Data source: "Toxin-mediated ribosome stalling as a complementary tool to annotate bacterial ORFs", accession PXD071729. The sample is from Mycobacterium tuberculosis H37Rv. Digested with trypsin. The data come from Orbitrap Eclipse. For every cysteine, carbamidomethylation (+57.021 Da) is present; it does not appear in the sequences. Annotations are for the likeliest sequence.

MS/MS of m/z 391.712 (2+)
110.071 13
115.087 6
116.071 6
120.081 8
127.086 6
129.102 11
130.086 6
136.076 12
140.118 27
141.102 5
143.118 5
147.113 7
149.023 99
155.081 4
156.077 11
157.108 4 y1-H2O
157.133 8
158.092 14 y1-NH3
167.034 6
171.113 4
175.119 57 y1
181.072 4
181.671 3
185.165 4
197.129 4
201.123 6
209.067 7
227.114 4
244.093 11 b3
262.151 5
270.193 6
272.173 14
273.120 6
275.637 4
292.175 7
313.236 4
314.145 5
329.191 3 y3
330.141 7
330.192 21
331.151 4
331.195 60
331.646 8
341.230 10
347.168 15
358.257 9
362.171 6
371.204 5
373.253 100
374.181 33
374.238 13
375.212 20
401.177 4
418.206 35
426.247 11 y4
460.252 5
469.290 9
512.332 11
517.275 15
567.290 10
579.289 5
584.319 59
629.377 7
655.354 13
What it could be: {"AGDLPPGR": 0.65, "PAPVADGR": 0.10}
Measured neutral mass: 781.409 Da